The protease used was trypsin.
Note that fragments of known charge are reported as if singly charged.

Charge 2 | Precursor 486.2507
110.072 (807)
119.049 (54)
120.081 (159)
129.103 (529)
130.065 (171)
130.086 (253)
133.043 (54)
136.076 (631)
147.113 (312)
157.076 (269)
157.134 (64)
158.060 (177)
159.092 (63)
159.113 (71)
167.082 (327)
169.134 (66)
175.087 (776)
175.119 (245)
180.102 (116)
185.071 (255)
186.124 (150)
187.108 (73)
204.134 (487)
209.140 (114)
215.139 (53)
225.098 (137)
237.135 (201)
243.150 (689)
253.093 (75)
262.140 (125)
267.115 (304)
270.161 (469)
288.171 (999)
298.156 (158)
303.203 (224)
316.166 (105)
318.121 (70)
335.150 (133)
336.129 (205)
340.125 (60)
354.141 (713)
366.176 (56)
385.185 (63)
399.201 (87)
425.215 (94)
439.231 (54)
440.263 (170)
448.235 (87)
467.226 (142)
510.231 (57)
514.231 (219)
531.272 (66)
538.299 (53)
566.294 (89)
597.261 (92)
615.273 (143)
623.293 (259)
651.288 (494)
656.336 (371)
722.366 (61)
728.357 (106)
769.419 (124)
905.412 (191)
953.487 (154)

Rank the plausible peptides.
W[Oxidation]LSEHVGK - 90%

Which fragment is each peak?
- 147.113: y1
- 204.134: y2
- 303.203: y3
- 440.263: y4
- 656.336: y6
- 769.419: y7
- 316.166: b2
- 335.150: b5^2
- 129.103: y1-H2O
- 130.086: y1-NH3
- 186.124: y2-H2O
- 187.108: y2-NH3
- 298.156: b2-H2O
- 385.185: b3-H2O
- 514.231: b4-H2O
- 651.288: b5-H2O
- 175.087: a1
- 288.171: a2
- 209.140: internal HV-CO
- 237.135: internal HV
- 336.129: internal SEH-H2O
- 354.141: internal SEH
- 366.176: internal EHV
- 467.226: internal LSEH
- 110.072: immonium H
- 159.092: immonium W

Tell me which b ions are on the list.
b2 and b5.

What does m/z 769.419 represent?
m/z 769.419 = y7; the last 7 residues (LSEHVGK), charge 1+.

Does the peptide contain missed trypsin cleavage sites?
There are none.

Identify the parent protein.
ATP-citrate synthase (LOC118278502, A0A9R0F5G6, Spodoptera frugiperda), residues 83 to 90; the same sequence is also encoded elsewhere (other genes: 3).